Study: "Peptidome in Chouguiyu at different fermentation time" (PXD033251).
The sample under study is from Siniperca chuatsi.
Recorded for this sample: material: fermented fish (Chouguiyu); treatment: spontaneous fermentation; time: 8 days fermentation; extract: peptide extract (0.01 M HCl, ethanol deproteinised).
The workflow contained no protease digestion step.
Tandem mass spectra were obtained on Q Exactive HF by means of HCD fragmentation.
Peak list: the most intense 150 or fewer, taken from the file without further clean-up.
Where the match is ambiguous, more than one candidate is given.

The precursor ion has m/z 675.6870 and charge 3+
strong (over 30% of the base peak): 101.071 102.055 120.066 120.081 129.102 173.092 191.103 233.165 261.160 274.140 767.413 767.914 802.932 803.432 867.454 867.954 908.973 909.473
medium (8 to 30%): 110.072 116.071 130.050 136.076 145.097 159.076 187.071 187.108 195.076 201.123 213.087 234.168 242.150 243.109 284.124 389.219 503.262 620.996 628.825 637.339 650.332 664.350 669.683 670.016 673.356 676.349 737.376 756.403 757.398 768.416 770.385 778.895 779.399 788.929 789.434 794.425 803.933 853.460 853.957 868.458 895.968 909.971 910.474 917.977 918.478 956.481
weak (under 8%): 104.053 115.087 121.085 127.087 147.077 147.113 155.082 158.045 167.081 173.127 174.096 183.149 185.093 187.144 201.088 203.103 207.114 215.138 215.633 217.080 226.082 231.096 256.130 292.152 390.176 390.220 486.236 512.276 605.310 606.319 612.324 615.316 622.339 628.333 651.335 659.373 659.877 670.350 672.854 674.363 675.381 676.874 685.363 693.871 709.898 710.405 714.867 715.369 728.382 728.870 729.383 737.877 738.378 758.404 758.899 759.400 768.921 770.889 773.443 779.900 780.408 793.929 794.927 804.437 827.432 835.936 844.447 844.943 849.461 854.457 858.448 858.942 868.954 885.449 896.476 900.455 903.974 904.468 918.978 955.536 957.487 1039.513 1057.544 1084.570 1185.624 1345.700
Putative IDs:
- FLQNFKAGARALTDAETAT (firm, 99%)
Modifications: none; Matched intensity: 67%; Backbone bonds with an ion: 12 of 18; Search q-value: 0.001; Measured neutral mass: 2024.039 Da
Ion assignments: [(173.09, "y2-H2O"), (120.07, "y1"), (233.17, "a2"), (120.08, "F immonium"), (767.41, "b14^2"), (102.06, "y1-H2O"), (767.91, "b14^2 M+1"), (867.45, "b16^2"), (867.95, "b16^2 M+1"), (191.10, "y2"), (909.47, "b17-H2O^2 M+1"), (802.93, "b15^2"), (274.14, "y3-H2O"), (261.16, "b2"), (908.97, "b17-H2O^2"), (101.07, "Q immonium"), (803.43, "b15^2 M+1"), (213.09, "int ET-H2O"), (768.42, "b14^2 M+2"), (389.22, "b3"), (909.97, "b17-H2O^2 M+2"), (868.46, "b16^2 M+2"), (243.11, "int QN"), (803.93, "b15^2 M+2"), (650.33, "b5"), (234.17, "a2 M+1"), (917.98, "b17^2"), (503.26, "b4"), (918.48, "b17^2 M+1"), (669.68, "precursor-H2O^3"), (670.02, "precursor-H2O^3 M+1"), (242.15, "int LQ"), (187.07, "int DA"), (794.43, "b15-NH3^2"), (910.47, "b17-H2O^2 M+3"), (159.08, "int DA-CO"), (174.10, "y2-H2O M+1"), (201.09, "int AE"), (622.34, "a5"), (849.46, "b7"), (858.94, "b16-NH3^2"), (709.90, "b13^2"), (768.92, "b14^2 M+3"), (121.09, "F immonium M+1"), (868.95, "b16^2 M+3"), (215.14, "int LT"), (659.37, "b12^2"), (759.40, "b14-NH3^2 M+1"), (231.10, "int ET"), (793.93, "b15-H2O^2"), (670.35, "precursor-H2O^3 M+2"), (659.88, "b12^2 M+1"), (858.45, "b16-H2O^2"), (710.41, "b13^2 M+1"), (758.90, "b14-NH3^2"), (187.14, "int LT-CO"), (804.44, "b15^2 M+3"), (217.08, "int TD"), (794.93, "b15-NH3^2 M+1"), (203.10, "int ET-CO"), (615.32, "y13-H2O^2"), (918.98, "b17^2 M+2"), (651.34, "b5 M+1"), (390.22, "b3 M+1"), (390.18, "int QNF"), (292.15, "y3"), (486.24, "b4-NH3")]